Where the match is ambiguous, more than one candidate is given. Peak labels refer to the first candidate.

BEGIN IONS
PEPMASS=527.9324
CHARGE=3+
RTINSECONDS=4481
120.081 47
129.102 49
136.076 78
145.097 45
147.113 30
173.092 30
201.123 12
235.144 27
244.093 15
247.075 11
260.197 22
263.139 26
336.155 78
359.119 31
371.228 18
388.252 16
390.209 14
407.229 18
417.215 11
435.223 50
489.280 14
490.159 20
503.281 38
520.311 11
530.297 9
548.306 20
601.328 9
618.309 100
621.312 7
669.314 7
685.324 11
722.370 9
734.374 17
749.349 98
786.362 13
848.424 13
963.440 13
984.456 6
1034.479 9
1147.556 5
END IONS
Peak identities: {"y1-H2O": 129.102, "Imm-Y": 136.076, "a2": 145.097, "y1": 147.113, "b2": 173.092, "int(YV-CO)": 235.144, "int(DQ)": 244.093, "int(MD)": 247.075, "y2": 260.197, "int(YV)": 263.139, "b3": 336.155, "int(DDQ)": 359.119, "y3-NH3": 371.228, "y3": 388.252, "a4": 407.229, "b4-H2O": 417.215, "b4": 435.223, "int(MDDQ)": 490.159, "y4": 503.281, "a5": 520.311, "b5-H2O": 530.297, "b5": 548.306, "b6-H2O": 601.328, "y5": 618.309, "b7": 734.374, "y6": 749.349, "y7": 848.424, "y8": 963.440, "y9": 1034.479, "y10": 1147.556}
Call: TAYVLADVMDDQLK
Posterior probability: 99%
Other contenders: none found
Monoisotopic mass: 1580.7756 Da
Precursor error: -0.2 ppm
Share of listed intensity explained: 87%
Species: Mus musculus
Observed mass: 1580.775 Da
Residues the ladder does not order: T1-A2

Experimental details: The biological material was derived from Mus musculus. Sample conditions: material: nuclear extract; extract: GFP-trap immunoprecipitate. The peptides come from proteins digested with trypsin. MS instrument: Q Exactive HF-X | fragmentation: HCD.